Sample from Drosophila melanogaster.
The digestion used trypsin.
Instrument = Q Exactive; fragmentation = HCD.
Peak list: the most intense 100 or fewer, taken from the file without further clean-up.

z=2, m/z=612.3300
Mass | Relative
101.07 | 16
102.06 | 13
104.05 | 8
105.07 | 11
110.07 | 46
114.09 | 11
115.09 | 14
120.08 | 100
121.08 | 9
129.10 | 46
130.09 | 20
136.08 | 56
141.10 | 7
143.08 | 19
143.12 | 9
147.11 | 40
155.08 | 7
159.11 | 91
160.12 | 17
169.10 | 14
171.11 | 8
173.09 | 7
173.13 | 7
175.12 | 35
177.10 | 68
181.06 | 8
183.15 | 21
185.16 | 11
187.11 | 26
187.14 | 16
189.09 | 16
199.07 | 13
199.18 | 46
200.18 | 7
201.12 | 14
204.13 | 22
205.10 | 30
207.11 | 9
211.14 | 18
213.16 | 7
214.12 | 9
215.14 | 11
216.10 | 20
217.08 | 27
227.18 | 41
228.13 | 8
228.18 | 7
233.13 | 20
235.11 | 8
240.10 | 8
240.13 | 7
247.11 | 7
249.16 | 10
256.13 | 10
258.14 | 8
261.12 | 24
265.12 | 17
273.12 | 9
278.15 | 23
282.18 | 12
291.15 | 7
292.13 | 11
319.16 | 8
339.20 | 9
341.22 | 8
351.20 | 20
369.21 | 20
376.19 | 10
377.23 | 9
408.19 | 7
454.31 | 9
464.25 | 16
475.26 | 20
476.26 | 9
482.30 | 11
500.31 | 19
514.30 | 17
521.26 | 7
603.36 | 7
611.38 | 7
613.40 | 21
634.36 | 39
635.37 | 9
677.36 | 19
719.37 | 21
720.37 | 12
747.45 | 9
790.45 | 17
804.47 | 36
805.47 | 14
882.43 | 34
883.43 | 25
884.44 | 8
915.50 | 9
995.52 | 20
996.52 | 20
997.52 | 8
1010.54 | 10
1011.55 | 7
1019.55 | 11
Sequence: GFSQGIGLSVMK [good, 90%]
Monoisotopic mass: 1222.6380 Da
Mass error: +6.1 ppm
Backbone bonds with an ion: 9 of 11
Source protein: Protein xmas (xmas, Q9U3V9)
Location: 948-959
Measured neutral mass: 1222.645 Da
Residues whose order the peaks leave open: G1-F2, G7-L8
Interpreted peaks:
120.08 → immonium F
177.10 → a2
129.10 → y1-H2O
147.11 → y1
634.36 → y6
804.47 → y8
205.10 → b2
261.12 → y2-NH3
278.15 → y2
130.09 → y1-NH3
101.07 → immonium Q
464.25 → y4
805.47 → y8 iso1
292.13 → b3
1019.55 → y10
747.45 → y7
635.37 → y6 iso1
121.08 → immonium F iso1
915.50 → y9-NH3
377.23 → y3
273.12 → internal SQG
228.13 → internal GIG
104.05 → immonium M
341.22 → internal GIGL
258.14 → internal GLS
240.13 → internal GLS-H2O